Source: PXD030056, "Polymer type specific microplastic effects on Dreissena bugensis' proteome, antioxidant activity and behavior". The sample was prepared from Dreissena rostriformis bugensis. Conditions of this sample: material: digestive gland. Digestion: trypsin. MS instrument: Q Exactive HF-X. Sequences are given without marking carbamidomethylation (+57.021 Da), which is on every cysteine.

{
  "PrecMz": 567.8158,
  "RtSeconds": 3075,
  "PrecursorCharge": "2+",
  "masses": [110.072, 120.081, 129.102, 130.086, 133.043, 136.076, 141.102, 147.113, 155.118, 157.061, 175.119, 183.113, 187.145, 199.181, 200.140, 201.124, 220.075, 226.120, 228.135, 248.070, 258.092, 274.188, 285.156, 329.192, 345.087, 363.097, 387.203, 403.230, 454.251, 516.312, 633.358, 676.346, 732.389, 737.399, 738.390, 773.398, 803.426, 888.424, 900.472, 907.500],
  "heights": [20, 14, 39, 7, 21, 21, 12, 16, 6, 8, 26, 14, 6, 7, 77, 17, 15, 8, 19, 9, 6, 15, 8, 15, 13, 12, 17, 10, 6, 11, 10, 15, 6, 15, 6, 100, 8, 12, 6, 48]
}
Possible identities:
* NIGLSNFNKK | probable
Modified residues: none
Elemental formula: C50H83N15O15
Monoisotopic mass: 1133.6193 Da
Bonds covered: 4 of 9
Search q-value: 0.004
Order taken from the database: N1-I2, S5-K9
Matched peaks:
y1+	147.113
y6+	737.399
y8+	907.500
y8++	454.251
b2+	228.135
b3+	285.156
y1-H2O+	129.102
y1-NH3+	130.086
a2+	200.140
imm F	120.081
Another precursor seems to contribute: CSDPCIEVR/2 at m/z 568.25, with y1+ 175.119, b2+ 248.070, y2+ 274.188, b3+ 363.097, y3+ 403.230, y4+ 516.312, y5+ 676.346, y6+ 773.398, y7+ 888.424